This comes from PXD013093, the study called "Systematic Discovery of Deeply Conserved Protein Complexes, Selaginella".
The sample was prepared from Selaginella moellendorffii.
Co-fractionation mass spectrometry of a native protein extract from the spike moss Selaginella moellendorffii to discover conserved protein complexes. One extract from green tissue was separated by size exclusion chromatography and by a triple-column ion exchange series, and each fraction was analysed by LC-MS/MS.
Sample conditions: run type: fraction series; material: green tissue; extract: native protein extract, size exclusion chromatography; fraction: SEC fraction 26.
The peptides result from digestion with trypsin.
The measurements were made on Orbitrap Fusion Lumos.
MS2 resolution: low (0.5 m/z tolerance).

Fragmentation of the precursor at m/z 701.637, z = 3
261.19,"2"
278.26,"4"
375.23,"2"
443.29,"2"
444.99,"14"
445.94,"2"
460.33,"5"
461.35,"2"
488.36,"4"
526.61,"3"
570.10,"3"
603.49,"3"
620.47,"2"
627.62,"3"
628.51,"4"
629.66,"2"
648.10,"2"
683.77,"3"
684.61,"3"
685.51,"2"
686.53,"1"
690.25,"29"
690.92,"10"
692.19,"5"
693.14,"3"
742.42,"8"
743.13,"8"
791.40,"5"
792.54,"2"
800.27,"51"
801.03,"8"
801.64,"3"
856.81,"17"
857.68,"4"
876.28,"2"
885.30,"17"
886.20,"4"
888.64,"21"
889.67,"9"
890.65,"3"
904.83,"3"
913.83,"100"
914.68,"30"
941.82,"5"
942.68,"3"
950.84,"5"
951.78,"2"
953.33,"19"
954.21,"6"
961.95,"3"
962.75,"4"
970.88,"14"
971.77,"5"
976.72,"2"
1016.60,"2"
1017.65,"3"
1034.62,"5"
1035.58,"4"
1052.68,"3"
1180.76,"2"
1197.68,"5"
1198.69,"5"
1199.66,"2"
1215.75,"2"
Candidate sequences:
1. YNGGLDTEDSYPYTAHDGK - confident, 99%
PTMs: none | Elemental formula: C91H127N23O35 | Theoretical neutral mass: 2101.8865 Da | Intensity explained: 52% | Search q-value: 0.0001 | Source protein: Uncharacterized protein (SELMODRAFT_439207, D8R184) | Position in protein: 210-228 | Residues whose order the peaks leave open: T7-Y11, Y13-K19
Peak annotations: y7 at 791.40 | y8 at 888.64 | y8^2+ at 444.99 | y13^2+ at 742.42 | y14^2+ at 800.27 | y15^2+ at 856.81 | y16^2+ at 885.30 | y17^2+ at 913.83 | y18^2+ at 970.88 | b2 at 278.26 | y7 13C at 792.54 | y8 13C at 889.67